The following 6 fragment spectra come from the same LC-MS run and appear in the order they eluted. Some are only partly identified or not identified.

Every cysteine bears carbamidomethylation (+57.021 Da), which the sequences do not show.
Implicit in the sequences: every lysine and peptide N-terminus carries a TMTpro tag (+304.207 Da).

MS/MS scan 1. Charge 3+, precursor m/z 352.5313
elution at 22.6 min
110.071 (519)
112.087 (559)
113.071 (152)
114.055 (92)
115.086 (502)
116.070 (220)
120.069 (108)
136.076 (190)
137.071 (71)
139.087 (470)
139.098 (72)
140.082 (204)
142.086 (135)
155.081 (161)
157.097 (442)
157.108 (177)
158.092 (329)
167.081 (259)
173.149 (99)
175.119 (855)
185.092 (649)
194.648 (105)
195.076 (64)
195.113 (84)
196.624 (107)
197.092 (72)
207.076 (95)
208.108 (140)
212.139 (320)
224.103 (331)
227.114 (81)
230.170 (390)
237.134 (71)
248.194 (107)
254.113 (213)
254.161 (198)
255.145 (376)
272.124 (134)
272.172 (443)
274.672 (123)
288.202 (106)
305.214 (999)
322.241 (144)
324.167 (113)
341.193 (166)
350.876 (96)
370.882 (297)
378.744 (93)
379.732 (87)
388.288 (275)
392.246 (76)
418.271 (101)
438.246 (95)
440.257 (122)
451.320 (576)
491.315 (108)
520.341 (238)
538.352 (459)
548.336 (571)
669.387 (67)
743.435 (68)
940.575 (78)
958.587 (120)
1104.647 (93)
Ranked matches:
1. SVGFADR	85%
2. something unlisted	15%
Precursor error: -1.1 ppm | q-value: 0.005
Peak annotations:
110.071 (519) [?]
112.087 (559) [Imm-R-NH3]
113.071 (152) [?]
114.055 (92) [?]
115.086 (502) [?]
116.070 (220) [?]
120.069 (108) [?]
136.076 (190) [?]
137.071 (71) [?]
139.087 (470) [?]
139.098 (72) [?]
140.082 (204) [?]
142.086 (135) [?]
155.081 (161) [?]
157.097 (442) [?]
157.108 (177) [y(1)-H2O]
158.092 (329) [y(1)-NH3]
167.081 (259) [?]
173.149 (99) [?]
175.119 (855) [y(1)]
185.092 (649) [?]
194.648 (105) [?]
195.076 (64) [?]
195.113 (84) [?]
196.624 (107) [?]
197.092 (72) [?]
207.076 (95) [?]
208.108 (140) [?]
212.139 (320) [?]
224.103 (331) [?]
227.114 (81) [?]
230.170 (390) [?]
237.134 (71) [?]
248.194 (107) [?]
254.113 (213) [?]
254.161 (198) [?]
255.145 (376) [?]
272.124 (134) [?]
272.172 (443) [?]
274.672 (123) [?]
288.202 (106) [?]
305.214 (999) [intact tag]
322.241 (144) [?]
324.167 (113) [y(6)-NH3^2]
341.193 (166) [?]
350.876 (96) [?]
370.882 (297) [?]
378.744 (93) [?]
379.732 (87) [?]
388.288 (275) [?]
392.246 (76) [b(1)]
418.271 (101) [?]
438.246 (95) [?]
440.257 (122) [?]
451.320 (576) [?]
491.315 (108) [b(2)]
520.341 (238) [a(3)]
538.352 (459) [?]
548.336 (571) [b(3)]
669.387 (67) [?]
743.435 (68) [?]
940.575 (78) [?]
958.587 (120) [?]
1104.647 (93) [?]

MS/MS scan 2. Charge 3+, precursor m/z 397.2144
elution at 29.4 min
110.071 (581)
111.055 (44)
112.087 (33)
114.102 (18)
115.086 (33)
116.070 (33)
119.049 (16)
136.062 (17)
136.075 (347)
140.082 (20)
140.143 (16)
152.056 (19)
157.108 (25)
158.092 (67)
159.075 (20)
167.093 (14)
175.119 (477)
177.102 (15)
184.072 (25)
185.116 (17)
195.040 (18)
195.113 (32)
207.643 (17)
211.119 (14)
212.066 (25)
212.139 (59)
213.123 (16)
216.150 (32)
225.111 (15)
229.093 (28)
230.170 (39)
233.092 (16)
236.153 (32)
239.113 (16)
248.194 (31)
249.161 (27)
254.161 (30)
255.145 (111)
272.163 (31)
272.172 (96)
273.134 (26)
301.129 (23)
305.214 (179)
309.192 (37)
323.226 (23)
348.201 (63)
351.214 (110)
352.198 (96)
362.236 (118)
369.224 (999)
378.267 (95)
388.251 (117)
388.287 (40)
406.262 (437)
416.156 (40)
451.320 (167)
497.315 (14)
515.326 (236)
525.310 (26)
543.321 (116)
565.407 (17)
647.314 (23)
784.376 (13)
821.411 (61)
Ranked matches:
1. THYDPPR	98%
Precursor error: +0.1 ppm | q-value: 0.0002
Peak annotations:
110.071 (581) [Imm-H]
111.055 (44) [?]
112.087 (33) [Imm-R-NH3]
114.102 (18) [?]
115.086 (33) [?]
116.070 (33) [?]
119.049 (16) [?]
136.062 (17) [?]
136.075 (347) [Imm-Y]
140.082 (20) [?]
140.143 (16) [?]
152.056 (19) [?]
157.108 (25) [y(1)-H2O]
158.092 (67) [y(1)-NH3]
159.075 (20) [?]
167.093 (14) [?]
175.119 (477) [y(1)]
177.102 (15) [?]
184.072 (25) [?]
185.116 (17) [y(3)^2]
195.040 (18) [?]
195.113 (32) [int. PP]
207.643 (17) [?]
211.119 (14) [?]
212.066 (25) [?]
212.139 (59) [?]
213.123 (16) [?]
216.150 (32) [?]
225.111 (15) [?]
229.093 (28) [?]
230.170 (39) [?]
233.092 (16) [?]
236.153 (32) [?]
239.113 (16) [?]
248.194 (31) [?]
249.161 (27) [?]
254.161 (30) [y(2)-H2O]
255.145 (111) [y(2)-NH3]
272.163 (31) [b(2)^2]
272.172 (96) [y(2)]
273.134 (26) [int. HY-CO]
301.129 (23) [int. HY]
305.214 (179) [intact tag]
309.192 (37) [?]
323.226 (23) [?]
348.201 (63) [?]
351.214 (110) [y(3)-H2O]
352.198 (96) [y(3)-NH3]
362.236 (118) [?]
369.224 (999) [y(3)]
378.267 (95) [a(1)]
388.251 (117) [?]
388.287 (40) [?]
406.262 (437) [b(1)]
416.156 (40) [int. HYD]
451.320 (167) [?]
497.315 (14) [?]
515.326 (236) [a(2)]
525.310 (26) [b(2)-H2O]
543.321 (116) [b(2)]
565.407 (17) [?]
647.314 (23) [y(5)]
784.376 (13) [y(6)]
821.411 (61) [b(4)]

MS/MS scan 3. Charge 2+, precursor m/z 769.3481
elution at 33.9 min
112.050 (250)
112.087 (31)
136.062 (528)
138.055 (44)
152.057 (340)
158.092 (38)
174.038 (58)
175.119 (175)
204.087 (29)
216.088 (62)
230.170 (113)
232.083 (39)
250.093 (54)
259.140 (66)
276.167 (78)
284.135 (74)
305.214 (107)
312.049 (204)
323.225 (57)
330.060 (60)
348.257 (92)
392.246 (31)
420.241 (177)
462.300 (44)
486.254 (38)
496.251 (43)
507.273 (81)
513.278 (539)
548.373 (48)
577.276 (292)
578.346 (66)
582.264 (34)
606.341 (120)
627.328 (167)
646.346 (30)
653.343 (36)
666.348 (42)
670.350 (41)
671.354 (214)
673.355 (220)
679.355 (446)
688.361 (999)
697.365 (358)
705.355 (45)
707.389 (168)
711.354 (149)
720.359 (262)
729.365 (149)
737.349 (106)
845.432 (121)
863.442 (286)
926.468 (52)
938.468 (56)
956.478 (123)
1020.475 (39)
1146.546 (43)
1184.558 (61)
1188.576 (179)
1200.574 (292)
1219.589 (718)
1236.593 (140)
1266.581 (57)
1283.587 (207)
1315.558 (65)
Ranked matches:
1. DSVTSS(ph)PGM(ox)TR	75%
2. DSVTS(ph)SPGM(ox)TR	20%
Peak annotations (first sequence):
112.050 (250) [?]
112.087 (31) [Imm-R-NH3]
136.062 (528) [?]
138.055 (44) [?]
152.057 (340) [?]
158.092 (38) [y(1)-NH3]
174.038 (58) [?]
175.119 (175) [y(1)]
204.087 (29) [?]
216.088 (62) [?]
230.170 (113) [?]
232.083 (39) [?]
250.093 (54) [?]
259.140 (66) [y(2)-NH3]
276.167 (78) [y(2)]
284.135 (74) [?]
305.214 (107) [intact tag]
312.049 (204) [?]
323.225 (57) [?]
330.060 (60) [?]
348.257 (92) [?]
392.246 (31) [a(1)]
420.241 (177) [b(1)]
462.300 (44) [?]
486.254 (38) [?]
496.251 (43) [?]
507.273 (81) [b(2)]
513.278 (539) [y(5)-CH4SO]
548.373 (48) [?]
577.276 (292) [y(5)]
578.346 (66) [a(3)]
582.264 (34) [?]
606.341 (120) [b(3)]
627.328 (167) [?]
646.346 (30) [?]
653.343 (36) [?]
666.348 (42) [?]
670.350 (41) [?]
671.354 (214) [?]
673.355 (220) [?]
679.355 (446) [?]
688.361 (999) [?]
697.365 (358) [?]
705.355 (45) [?]
707.389 (168) [b(4)]
711.354 (149) [?]
720.359 (262) [precursor-H3PO4^2]
729.365 (149) [?]
737.349 (106) [precursor-CH4SO^2]
845.432 (121) [?]
863.442 (286) [b(6)-H3PO4]
926.468 (52) [?]
938.468 (56) [?]
956.478 (123) [?]
1020.475 (39) [y(10)-H3PO4]
1146.546 (43) [?]
1184.558 (61) [?]
1188.576 (179) [?]
1200.574 (292) [?]
1219.589 (718) [?]
1236.593 (140) [?]
1266.581 (57) [?]
1283.587 (207) [?]
1315.558 (65) [?]

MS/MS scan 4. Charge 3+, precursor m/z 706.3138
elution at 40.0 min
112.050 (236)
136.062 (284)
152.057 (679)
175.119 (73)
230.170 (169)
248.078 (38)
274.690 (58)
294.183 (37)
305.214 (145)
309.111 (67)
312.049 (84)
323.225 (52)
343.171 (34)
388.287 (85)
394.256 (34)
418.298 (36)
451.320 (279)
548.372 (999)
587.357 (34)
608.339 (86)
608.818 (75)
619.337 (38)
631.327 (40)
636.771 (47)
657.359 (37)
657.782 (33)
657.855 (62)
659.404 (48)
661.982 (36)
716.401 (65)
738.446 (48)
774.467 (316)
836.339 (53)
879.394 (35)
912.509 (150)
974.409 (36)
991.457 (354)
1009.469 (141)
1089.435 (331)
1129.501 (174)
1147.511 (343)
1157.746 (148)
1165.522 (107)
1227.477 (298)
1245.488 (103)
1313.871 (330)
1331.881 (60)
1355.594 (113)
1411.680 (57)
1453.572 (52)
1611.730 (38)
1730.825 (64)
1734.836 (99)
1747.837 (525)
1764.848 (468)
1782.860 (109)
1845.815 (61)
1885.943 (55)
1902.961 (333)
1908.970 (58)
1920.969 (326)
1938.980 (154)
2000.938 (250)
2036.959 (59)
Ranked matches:
1. GRS(ph)ECDSS(ph)PEPK	75%
2. GRS(ph)ECDS(ph)SPEPK	20%
Peak annotations (first sequence):
112.050 (236) [?]
136.062 (284) [?]
152.057 (679) [?]
175.119 (73) [?]
230.170 (169) [?]
248.078 (38) [?]
274.690 (58) [y(2)^2]
294.183 (37) [b(3)-H3PO4^2]
305.214 (145) [intact tag]
309.111 (67) [?]
312.049 (84) [?]
323.225 (52) [?]
343.171 (34) [b(3)^2]
388.287 (85) [?]
394.256 (34) [?]
418.298 (36) [?]
451.320 (279) [y(1)]
548.372 (999) [y(2)]
587.357 (34) [b(3)-H3PO4]
608.339 (86) [?]
608.818 (75) [?]
619.337 (38) [?]
631.327 (40) [?]
636.771 (47) [?]
657.359 (37) [?]
657.782 (33) [?]
657.855 (62) [?]
659.404 (48) [y(3)-H2O]
661.982 (36) [?]
716.401 (65) [b(4)-H3PO4]
738.446 (48) [?]
774.467 (316) [y(4)]
836.339 (53) [?]
879.394 (35) [?]
912.509 (150) [?]
974.409 (36) [b(5)]
991.457 (354) [b(6)-H3PO4]
1009.469 (141) [?]
1089.435 (331) [b(6)]
1129.501 (174) [?]
1147.511 (343) [?]
1157.746 (148) [?]
1165.522 (107) [?]
1227.477 (298) [?]
1245.488 (103) [b(8)-H3PO4]
1313.871 (330) [?]
1331.881 (60) [?]
1355.594 (113) [?]
1411.680 (57) [?]
1453.572 (52) [?]
1611.730 (38) [?]
1730.825 (64) [?]
1734.836 (99) [?]
1747.837 (525) [?]
1764.848 (468) [?]
1782.860 (109) [?]
1845.815 (61) [?]
1885.943 (55) [?]
1902.961 (333) [?]
1908.970 (58) [?]
1920.969 (326) [?]
1938.980 (154) [?]
2000.938 (250) [?]
2036.959 (59) [?]

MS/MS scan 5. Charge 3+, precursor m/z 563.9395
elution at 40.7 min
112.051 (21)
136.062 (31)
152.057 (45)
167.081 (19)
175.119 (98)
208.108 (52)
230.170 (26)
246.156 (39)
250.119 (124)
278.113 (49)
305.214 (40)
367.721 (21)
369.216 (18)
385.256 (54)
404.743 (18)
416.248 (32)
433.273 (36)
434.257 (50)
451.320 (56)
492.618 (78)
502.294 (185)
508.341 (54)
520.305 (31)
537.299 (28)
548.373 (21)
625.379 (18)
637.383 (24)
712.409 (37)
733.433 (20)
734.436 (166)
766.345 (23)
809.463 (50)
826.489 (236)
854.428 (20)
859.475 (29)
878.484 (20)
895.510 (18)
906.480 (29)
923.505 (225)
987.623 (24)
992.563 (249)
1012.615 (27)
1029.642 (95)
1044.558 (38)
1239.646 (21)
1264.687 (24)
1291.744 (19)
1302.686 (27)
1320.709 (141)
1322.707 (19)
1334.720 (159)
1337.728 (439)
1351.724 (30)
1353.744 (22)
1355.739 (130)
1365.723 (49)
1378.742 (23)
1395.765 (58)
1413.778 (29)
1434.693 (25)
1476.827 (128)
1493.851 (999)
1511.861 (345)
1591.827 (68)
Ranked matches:
1. QS(ph)PS(ph)PSTRPIR	99%
Precursor error: -0.4 ppm
Peak annotations:
112.051 (21) [?]
136.062 (31) [?]
152.057 (45) [?]
167.081 (19) [?]
175.119 (98) [y(1)]
208.108 (52) [?]
230.170 (26) [?]
246.156 (39) [?]
250.119 (124) [?]
278.113 (49) [?]
305.214 (40) [intact tag]
367.721 (21) [?]
369.216 (18) [?]
385.256 (54) [y(3)]
404.743 (18) [y(7)-H2O^2]
416.248 (32) [?]
433.273 (36) [b(1)]
434.257 (50) [?]
451.320 (56) [?]
492.618 (78) [?]
502.294 (185) [b(2)-H3PO4]
508.341 (54) [?]
520.305 (31) [?]
537.299 (28) [?]
548.373 (21) [?]
625.379 (18) [y(5)-NH3]
637.383 (24) [?]
712.409 (37) [y(6)-NH3]
733.433 (20) [?]
734.436 (166) [?]
766.345 (23) [b(4)-H3PO4]
809.463 (50) [y(7)-NH3]
826.489 (236) [y(7)]
854.428 (20) [?]
859.475 (29) [?]
878.484 (20) [?]
895.510 (18) [y(8)-H3PO4]
906.480 (29) [?]
923.505 (225) [?]
987.623 (24) [?]
992.563 (249) [y(9)-H3PO4]
1012.615 (27) [?]
1029.642 (95) [?]
1044.558 (38) [?]
1239.646 (21) [?]
1264.687 (24) [?]
1291.744 (19) [?]
1302.686 (27) [?]
1320.709 (141) [?]
1322.707 (19) [?]
1334.720 (159) [?]
1337.728 (439) [?]
1351.724 (30) [?]
1353.744 (22) [?]
1355.739 (130) [?]
1365.723 (49) [?]
1378.742 (23) [?]
1395.765 (58) [?]
1413.778 (29) [?]
1434.693 (25) [?]
1476.827 (128) [?]
1493.851 (999) [?]
1511.861 (345) [?]
1591.827 (68) [?]

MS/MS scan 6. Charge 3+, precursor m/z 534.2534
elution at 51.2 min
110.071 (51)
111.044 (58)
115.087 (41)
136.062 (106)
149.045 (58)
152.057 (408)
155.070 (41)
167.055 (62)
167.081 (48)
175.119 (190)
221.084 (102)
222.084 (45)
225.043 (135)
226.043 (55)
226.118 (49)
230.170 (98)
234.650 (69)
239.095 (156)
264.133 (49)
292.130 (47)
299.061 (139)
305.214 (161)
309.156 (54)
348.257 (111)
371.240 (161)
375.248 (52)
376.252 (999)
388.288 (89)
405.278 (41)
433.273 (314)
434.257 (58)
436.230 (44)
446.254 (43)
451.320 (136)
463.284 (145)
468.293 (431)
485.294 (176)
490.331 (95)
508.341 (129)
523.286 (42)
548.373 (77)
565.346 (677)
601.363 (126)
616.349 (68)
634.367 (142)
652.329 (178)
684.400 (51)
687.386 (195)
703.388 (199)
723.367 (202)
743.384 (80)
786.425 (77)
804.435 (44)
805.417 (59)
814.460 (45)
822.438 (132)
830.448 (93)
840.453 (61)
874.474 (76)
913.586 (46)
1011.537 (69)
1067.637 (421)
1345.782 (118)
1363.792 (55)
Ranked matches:
1. APQTS(ph)S(ph)PPPVR	70%
2. APQT(ph)SS(ph)PPPVR	25%
Peak annotations (first sequence):
110.071 (51) [?]
111.044 (58) [?]
115.087 (41) [?]
136.062 (106) [?]
149.045 (58) [?]
152.057 (408) [?]
155.070 (41) [?]
167.055 (62) [?]
167.081 (48) [?]
175.119 (190) [y(1)]
221.084 (102) [?]
222.084 (45) [?]
225.043 (135) [?]
226.043 (55) [?]
226.118 (49) [?]
230.170 (98) [?]
234.650 (69) [y(4)^2]
239.095 (156) [?]
264.133 (49) [?]
292.130 (47) [?]
299.061 (139) [?]
305.214 (161) [intact tag]
309.156 (54) [?]
348.257 (111) [a(1)]
371.240 (161) [y(3)]
375.248 (52) [?]
376.252 (999) [b(1)]
388.288 (89) [?]
405.278 (41) [?]
433.273 (314) [?]
434.257 (58) [?]
436.230 (44) [?]
446.254 (43) [?]
451.320 (136) [?]
463.284 (145) [?]
468.293 (431) [y(4)]
485.294 (176) [?]
490.331 (95) [?]
508.341 (129) [?]
523.286 (42) [?]
548.373 (77) [?]
565.346 (677) [y(5)]
601.363 (126) [b(3)]
616.349 (68) [?]
634.367 (142) [y(6)-H3PO4]
652.329 (178) [?]
684.400 (51) [b(4)-H2O]
687.386 (195) [?]
703.388 (199) [?]
723.367 (202) [?]
743.384 (80) [?]
786.425 (77) [?]
804.435 (44) [?]
805.417 (59) [?]
814.460 (45) [?]
822.438 (132) [?]
830.448 (93) [?]
840.453 (61) [?]
874.474 (76) [?]
913.586 (46) [?]
1011.537 (69) [?]
1067.637 (421) [?]
1345.782 (118) [?]
1363.792 (55) [?]

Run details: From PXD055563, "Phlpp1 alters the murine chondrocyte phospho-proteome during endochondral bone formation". The sample was taken from Mus musculus. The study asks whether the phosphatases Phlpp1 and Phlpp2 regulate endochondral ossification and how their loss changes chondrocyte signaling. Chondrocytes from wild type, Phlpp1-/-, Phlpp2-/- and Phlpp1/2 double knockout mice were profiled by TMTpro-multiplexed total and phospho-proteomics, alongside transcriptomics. Sample details: material: chondrocytes; extract: phosphopeptide enriched (Fe-NTA); fraction: 06. Enzyme: trypsin. Instrument = Orbitrap Fusion Lumos.